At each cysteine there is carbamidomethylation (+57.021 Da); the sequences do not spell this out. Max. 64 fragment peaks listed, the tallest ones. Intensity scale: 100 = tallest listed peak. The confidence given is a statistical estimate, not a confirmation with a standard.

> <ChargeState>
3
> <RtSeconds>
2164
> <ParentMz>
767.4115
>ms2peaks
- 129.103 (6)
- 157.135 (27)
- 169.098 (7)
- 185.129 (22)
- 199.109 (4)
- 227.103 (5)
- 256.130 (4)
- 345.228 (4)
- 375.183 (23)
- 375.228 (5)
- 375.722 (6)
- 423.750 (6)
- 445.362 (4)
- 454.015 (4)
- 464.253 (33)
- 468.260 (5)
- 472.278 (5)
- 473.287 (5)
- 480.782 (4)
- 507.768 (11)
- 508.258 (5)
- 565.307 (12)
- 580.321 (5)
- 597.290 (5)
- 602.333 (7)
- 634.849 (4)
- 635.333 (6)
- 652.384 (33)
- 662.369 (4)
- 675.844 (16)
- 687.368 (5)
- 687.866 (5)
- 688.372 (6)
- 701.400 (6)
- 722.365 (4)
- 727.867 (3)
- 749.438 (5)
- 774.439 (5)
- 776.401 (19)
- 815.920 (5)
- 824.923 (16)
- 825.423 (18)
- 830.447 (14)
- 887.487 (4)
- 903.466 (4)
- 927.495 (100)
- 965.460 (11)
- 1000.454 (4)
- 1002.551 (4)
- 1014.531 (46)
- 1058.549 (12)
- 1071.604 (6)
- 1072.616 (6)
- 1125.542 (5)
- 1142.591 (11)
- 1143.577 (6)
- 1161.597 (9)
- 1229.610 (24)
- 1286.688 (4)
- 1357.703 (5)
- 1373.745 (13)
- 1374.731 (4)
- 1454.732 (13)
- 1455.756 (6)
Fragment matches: 157.135: a2+ | 169.098: internal PA | 185.129: b2+ | 199.109: internal PE-CO | 227.103: internal PE | 345.228: y3+ | 375.228: b8++ | 423.750: b9++ | 464.253: y8++ | 472.278: b10++ | 473.287: y4+ | 507.768: y9++ | 602.333: y5+ | 634.849: b13-H2O++ | 635.333: b13-NH3++ | 652.384: b7+ | 687.368: b14++ | 687.866: b14++ isotope | 688.372: b14++ 2nd isotope | 701.400: y6+ | 727.867: y13++ | 749.438: b8+ | 776.401: y14++ | 815.920: y15-H2O++ | 824.923: y15++ | 825.423: y15++ isotope | 830.447: y7+ | 927.495: y8+ | 1014.531: y9+ | 1058.549: y20++ | 1071.604: b11+ | 1072.616: b11+ isotope | 1142.591: y10+ | 1229.610: y11+ | 1286.688: b13+ | 1373.745: b14+ | 1454.732: y13+
Proposed peptide: ALNGKPAPPPQSQSPEVEQLGR
Confidence: 0.99
Other contenders: nothing close
Chemical formula: C99H162N30O33; Calculated monoisotopic mass: 2299.1921 Da; Mass error: +9.0 ppm; Matched intensity: 75%; Bond coverage: 14 of 21; From protein: Nuclear pore complex protein Nup98-Nup96 (NUP98, P52948); Protein positions: 921-942; Observed mass: 2299.213 Da; Residues the ladder does not order: A1-L2, N3-A7, L20-R22

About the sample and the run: Organism: Homo sapiens. The method of fragmentation was HCD.